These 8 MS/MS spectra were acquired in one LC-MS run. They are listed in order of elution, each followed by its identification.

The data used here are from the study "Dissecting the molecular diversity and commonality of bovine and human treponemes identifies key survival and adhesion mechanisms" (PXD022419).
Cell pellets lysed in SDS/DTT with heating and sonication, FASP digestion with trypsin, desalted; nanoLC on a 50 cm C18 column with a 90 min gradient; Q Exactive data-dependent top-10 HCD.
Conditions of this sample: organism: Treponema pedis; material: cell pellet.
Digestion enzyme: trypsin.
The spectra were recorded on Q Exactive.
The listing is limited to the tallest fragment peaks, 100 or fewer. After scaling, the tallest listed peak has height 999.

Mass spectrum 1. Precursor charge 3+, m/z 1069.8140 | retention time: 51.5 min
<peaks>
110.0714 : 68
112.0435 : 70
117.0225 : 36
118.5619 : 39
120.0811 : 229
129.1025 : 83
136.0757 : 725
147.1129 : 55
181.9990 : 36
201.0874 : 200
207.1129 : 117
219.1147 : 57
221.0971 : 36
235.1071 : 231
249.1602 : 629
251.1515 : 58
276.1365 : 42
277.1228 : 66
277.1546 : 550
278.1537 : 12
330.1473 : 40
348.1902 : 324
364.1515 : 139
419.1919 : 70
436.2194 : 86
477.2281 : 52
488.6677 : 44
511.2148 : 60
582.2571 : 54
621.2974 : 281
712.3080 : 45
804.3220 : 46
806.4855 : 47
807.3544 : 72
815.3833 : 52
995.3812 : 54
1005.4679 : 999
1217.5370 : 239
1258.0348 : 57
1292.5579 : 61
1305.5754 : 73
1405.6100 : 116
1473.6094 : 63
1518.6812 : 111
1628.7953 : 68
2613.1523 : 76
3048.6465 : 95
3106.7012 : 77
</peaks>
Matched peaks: 147.1129 (y1 +K) | 278.1537 (y2 +M) | 436.2194 (y4 +SA) | 621.2974 (y7 +GGA) | 807.3544 (y9 +GE) | 1005.4679 (y11 +PT) | 1217.5370 (y13 +PD) | 1405.6100 (y15 +TS) | 1518.6812 (y16 +L) | 1292.5579 (y27^2+) | 277.1546 (b2 +IY) | 348.1902 (b3 +A) | 477.2281 (b4 +E) | 129.1025 (y1-18) | 419.1919 (y4-17) | 249.1602 (a2) | 201.0874 (AE internal) | 207.1129 (YA-28 internal) | 235.1071 (YA internal) | 511.2148 (YAEF internal) | 110.0714 (immonium H) | 120.0811 (immonium F) | 136.0757 (immonium Y)
ID: IYAEFAGYGGSSDAYHLTSPDPTGEGGASAMK, probability 0.90
Precursor error: +2.0 ppm; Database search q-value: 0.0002

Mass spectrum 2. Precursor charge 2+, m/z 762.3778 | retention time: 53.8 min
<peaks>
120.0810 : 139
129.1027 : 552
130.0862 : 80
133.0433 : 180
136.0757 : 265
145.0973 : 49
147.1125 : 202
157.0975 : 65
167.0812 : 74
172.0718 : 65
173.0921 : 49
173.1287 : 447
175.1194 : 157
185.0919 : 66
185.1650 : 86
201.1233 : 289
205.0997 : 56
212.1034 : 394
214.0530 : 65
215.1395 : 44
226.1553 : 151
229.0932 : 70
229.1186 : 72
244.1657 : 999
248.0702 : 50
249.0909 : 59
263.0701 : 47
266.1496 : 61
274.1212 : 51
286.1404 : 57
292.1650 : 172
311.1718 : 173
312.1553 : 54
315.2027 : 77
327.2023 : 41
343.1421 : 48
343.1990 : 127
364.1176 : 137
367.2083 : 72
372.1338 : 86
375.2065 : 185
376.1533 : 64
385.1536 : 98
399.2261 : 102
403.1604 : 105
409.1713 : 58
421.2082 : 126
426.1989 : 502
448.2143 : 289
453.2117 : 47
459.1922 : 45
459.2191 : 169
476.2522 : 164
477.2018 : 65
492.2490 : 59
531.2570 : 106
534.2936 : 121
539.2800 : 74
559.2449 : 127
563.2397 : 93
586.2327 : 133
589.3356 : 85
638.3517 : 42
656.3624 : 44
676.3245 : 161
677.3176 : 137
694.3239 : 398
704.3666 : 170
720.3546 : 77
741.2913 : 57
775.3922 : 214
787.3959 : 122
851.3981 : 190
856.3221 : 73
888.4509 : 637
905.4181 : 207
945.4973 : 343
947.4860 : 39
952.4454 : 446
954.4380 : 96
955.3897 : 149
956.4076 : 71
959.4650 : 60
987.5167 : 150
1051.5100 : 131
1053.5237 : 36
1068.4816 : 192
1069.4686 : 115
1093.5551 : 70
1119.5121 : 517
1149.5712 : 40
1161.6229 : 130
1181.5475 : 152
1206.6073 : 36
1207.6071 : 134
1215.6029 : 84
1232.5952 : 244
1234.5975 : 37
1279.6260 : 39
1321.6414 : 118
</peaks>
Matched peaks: 175.1194 (y1 +R) | 741.2913 (y6) | 856.3221 (y7 +D) | 955.3897 (y8 +V) | 1068.4816 (y9 +I) | 1181.5475 (y10 +I) | 676.3245 (y12^2+ +GL) | 173.0921 (b2 +TA) | 343.1990 (b4 +GL) | 1234.5975 (b12) | 477.2018 (y4-17) | 212.1034 (b3-18) | 145.0973 (a2) | 315.2027 (a4) | 1206.6073 (a12) | 120.0810 (immonium F) | 133.0433 (immonium C(cam))
ID: TAGLIIVDC(+57.02)SGFDR, probability 0.90
Precursor error: -2.6 ppm; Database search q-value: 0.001
Probably mixed in: YKELC(+57.02)PNVDLVTM(+15.99)DITMPK, 3+, precursor 761.71. Ions: 147.1125 (y1) | 244.1657 (y2) | 292.1650 (b2) | 375.2065 (y3) | 421.2082 (b3) | 476.2522 (y4) | 534.2936 (b4) | 589.3356 (y5) | 694.3239 (b5) | 704.3666 (y6) | 851.3981 (y7) | 905.4181 (b7) | 952.4454 (y8) | 1051.5100 (y9) | 1119.5121 (b9) | 1232.5952 (b10) | 1279.6260 (y11)

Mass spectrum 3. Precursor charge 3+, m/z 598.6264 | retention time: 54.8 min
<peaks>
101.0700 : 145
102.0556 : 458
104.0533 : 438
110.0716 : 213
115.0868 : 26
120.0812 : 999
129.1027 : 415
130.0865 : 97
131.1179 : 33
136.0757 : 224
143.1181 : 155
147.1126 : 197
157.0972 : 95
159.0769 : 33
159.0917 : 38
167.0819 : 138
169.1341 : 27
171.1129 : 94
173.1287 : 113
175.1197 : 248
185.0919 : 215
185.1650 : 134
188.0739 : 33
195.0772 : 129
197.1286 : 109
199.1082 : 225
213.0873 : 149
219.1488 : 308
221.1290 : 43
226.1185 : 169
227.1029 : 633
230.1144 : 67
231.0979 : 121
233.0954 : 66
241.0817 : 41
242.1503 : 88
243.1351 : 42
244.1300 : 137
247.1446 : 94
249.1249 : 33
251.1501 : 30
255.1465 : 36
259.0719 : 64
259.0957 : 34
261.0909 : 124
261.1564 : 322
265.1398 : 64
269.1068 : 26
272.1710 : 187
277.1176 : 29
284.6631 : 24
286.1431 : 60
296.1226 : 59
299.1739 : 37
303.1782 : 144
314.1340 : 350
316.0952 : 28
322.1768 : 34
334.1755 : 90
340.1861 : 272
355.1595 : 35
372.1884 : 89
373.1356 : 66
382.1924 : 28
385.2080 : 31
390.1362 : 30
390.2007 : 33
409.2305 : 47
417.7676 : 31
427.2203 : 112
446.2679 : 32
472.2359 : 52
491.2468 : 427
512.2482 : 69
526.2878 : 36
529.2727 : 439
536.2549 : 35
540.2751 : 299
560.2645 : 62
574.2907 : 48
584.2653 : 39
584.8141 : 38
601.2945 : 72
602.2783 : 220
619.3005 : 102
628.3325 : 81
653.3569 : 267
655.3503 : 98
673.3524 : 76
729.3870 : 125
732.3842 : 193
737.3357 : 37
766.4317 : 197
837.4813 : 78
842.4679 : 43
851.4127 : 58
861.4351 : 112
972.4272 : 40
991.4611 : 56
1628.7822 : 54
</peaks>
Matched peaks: 147.1126 (y1 +K) | 261.1564 (y2 +N) | 390.2007 (y3 +E) | 491.2468 (y4 +T) | 619.3005 (y5 +Q) | 732.3842 (y6 +L) | 861.4351 (y7 +E) | 247.1446 (b2 +VF) | 334.1755 (b3 +S) | 560.2645 (b5 +PE) | 673.3524 (b6 +I) | 129.1027 (y1-18) | 130.0865 (y1-17) | 244.1300 (y2-17) | 372.1884 (y3-18) | 601.2945 (y5-18) | 602.2783 (y5-17) | 655.3503 (b6-18) | 219.1488 (a2) | 296.1226 (SPE-18 internal) | 314.1340 (SPE internal) | 322.1768 (PEI-18 internal) | 340.1861 (PEI internal) | 427.2203 (SPEI internal) | 472.2359 (ELQT internal) | 101.0700 (immonium Q) | 102.0556 (immonium E) | 104.0533 (immonium M) | 120.0812 (immonium F)
ID: VFSPEIMEELQTENK, probability 0.99
Precursor error: +1.1 ppm; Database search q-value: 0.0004

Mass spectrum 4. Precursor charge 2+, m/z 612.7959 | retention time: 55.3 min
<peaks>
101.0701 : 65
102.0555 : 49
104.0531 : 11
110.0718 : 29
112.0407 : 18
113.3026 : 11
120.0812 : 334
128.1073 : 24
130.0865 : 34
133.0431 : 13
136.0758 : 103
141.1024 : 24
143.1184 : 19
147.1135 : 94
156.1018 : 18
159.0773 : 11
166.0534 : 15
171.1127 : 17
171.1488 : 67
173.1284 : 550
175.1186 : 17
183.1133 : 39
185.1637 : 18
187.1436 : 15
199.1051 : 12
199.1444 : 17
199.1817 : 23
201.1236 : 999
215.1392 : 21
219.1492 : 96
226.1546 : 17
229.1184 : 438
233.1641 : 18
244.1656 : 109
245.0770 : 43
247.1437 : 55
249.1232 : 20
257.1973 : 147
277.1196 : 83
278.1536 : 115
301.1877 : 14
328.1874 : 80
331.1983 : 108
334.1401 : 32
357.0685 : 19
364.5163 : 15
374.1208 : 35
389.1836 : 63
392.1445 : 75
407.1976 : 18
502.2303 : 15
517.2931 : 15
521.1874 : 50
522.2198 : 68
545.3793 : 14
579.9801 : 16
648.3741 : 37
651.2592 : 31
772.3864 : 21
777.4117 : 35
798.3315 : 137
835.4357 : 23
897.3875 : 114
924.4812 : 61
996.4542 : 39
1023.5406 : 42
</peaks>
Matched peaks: 147.1135 (y1 +K) | 278.1536 (y2 +M) | 407.1976 (y3 +E) | 522.2198 (y4 +D) | 651.2592 (y5 +E) | 798.3315 (y6 +F) | 897.3875 (y7 +V) | 996.4542 (y8 +V) | 229.1184 (b2 +DL) | 328.1874 (b3 +V) | 130.0865 (y1-17) | 389.1836 (y3-18) | 201.1236 (a2) | 171.1488 (VV-28 internal) | 199.1444 (VV internal) | 219.1492 (VF-28 internal) | 245.0770 (ED internal) | 247.1437 (VF internal) | 249.1232 (FE-28 internal) | 277.1196 (FE internal) | 374.1208 (EDE internal) | 392.1445 (FED internal) | 521.1874 (FEDE internal) | 102.0555 (immonium E) | 104.0531 (immonium M) | 120.0812 (immonium F)
ID: DLVVFEDEMK, probability 0.99
Precursor error: +2.3 ppm; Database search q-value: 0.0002

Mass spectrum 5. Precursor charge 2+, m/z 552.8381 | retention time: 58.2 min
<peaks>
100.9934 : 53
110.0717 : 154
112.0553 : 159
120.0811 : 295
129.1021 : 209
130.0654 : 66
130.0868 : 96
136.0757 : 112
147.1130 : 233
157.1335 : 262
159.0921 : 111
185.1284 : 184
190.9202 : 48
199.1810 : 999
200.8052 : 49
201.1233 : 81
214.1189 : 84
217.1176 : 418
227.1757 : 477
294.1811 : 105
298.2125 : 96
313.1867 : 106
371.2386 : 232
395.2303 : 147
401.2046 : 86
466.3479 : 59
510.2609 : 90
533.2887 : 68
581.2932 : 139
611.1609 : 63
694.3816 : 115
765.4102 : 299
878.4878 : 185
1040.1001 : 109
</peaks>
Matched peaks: 147.1130 (y1 +K) | 294.1811 (y2 +F) | 395.2303 (y3 +T) | 510.2609 (y4 +D) | 581.2932 (y5 +A) | 694.3816 (y6 +I) | 765.4102 (y7 +A) | 878.4878 (y8 +L) | 227.1757 (b2 +IL) | 129.1021 (y1-18) | 130.0868 (y1-17) | 199.1810 (a2) | 157.1335 (LA-28 internal) | 185.1284 (LA internal) | 298.2125 (LLA internal) | 401.2046 (IADT internal) | 120.0811 (immonium F)
ID: ILLAIADTFK, probability 0.99
Precursor error: +2.4 ppm; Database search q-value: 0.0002

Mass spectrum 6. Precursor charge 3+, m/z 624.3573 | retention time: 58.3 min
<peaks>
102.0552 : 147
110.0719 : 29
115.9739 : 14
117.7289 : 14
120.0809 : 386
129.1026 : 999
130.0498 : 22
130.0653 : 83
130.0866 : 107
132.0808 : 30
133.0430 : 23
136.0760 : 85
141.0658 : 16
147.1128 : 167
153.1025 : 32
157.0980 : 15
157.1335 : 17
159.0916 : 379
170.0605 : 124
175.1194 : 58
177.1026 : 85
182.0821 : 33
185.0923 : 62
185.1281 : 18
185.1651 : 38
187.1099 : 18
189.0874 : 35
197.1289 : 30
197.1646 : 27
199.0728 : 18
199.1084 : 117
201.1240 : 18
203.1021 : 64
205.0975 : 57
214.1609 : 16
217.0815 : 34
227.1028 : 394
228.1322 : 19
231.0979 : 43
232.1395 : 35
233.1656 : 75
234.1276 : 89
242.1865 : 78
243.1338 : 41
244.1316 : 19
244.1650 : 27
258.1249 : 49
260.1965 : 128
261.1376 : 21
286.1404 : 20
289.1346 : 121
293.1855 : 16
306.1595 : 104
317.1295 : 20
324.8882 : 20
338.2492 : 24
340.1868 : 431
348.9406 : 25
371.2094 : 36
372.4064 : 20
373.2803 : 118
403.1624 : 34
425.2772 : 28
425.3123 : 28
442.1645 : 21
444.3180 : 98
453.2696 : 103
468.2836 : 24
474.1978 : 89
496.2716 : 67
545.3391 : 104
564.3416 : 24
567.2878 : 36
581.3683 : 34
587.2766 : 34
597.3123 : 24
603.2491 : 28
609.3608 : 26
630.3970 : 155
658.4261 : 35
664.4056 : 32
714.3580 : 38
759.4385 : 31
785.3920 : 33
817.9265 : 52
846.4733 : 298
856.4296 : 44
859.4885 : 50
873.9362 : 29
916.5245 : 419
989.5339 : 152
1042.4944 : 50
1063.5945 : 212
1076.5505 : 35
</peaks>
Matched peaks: 147.1128 (y1 +K) | 260.1965 (y2 +L) | 373.2803 (y3 +L) | 444.3180 (y4 +A) | 630.3970 (y5 +W) | 759.4385 (y6 +E) | 846.4733 (y7 +S) | 242.1865 (b2 +LK) | 468.2836 (b4 +PE) | 581.3683 (b5 +L) | 129.1026 (y1-18) | 130.0866 (y1-17) | 564.3416 (b5-17) | 340.1868 (PEL internal) | 371.2094 (WAL internal) | 403.1624 (SEW internal) | 453.2696 (PELL internal) | 474.1978 (SEWA internal) | 102.0552 (immonium E) | 159.0916 (immonium W)
ID: LKPELLTTESEWALLK, probability 0.99
Precursor error: +2.6 ppm; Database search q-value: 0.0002
Probably mixed in: WFGSNISLIGR, 2+, precursor 625.34. Ions: 175.1194 (y1) | 232.1395 (y2) | 545.3391 (y5) | 658.4261 (y6) | 916.5245 (y9) | 1063.5945 (y10)

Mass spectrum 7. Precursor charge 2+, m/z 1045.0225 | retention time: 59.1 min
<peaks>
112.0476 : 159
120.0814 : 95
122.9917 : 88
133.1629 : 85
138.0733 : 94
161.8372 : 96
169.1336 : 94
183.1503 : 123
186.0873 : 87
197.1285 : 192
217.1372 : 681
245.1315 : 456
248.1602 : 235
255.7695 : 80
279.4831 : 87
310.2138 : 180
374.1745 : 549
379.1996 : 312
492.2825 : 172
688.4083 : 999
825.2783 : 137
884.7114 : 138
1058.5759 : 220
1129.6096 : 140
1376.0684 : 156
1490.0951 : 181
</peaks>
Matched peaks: 248.1602 (y2 +TK) | 379.1996 (y3 +M) | 492.2825 (y4 +I) | 688.4083 (y6 +PV) | 1058.5759 (y9 +C(+57.02)PI) | 1129.6096 (y10 +A) | 245.1315 (b2 +MI) | 374.1745 (b3 +E) | 217.1372 (a2) | 169.1336 (PV-28 internal) | 186.0873 (GQ internal) | 197.1285 (PV internal) | 310.2138 (IPV internal)
ID: MIEVNGMGQAC(+57.02)PIPVIMTK, probability 0.90
Precursor error: +3.1 ppm; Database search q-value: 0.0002

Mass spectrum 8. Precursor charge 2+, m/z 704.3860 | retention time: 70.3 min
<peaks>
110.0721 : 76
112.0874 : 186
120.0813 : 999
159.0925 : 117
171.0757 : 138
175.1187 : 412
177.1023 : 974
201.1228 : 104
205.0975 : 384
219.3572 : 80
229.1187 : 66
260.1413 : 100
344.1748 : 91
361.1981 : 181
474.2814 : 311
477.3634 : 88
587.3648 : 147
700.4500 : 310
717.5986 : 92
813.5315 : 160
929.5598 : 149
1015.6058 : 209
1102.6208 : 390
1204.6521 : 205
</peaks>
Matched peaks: 175.1187 (y1 +R) | 361.1981 (y2 +W) | 474.2814 (y3 +L) | 587.3648 (y4 +L) | 700.4500 (y5 +L) | 813.5315 (y6 +L) | 1102.6208 (y9 +SSD) | 205.0975 (b2 +GF) | 344.1748 (y2-17) | 177.1023 (a2) | 201.1228 (DL-28 internal) | 229.1187 (DL internal) | 112.0874 (immonium R-17) | 120.0813 (immonium F) | 159.0925 (immonium W)
ID: GFTSSDLLLLWR, probability 0.99
Precursor error: +1.2 ppm; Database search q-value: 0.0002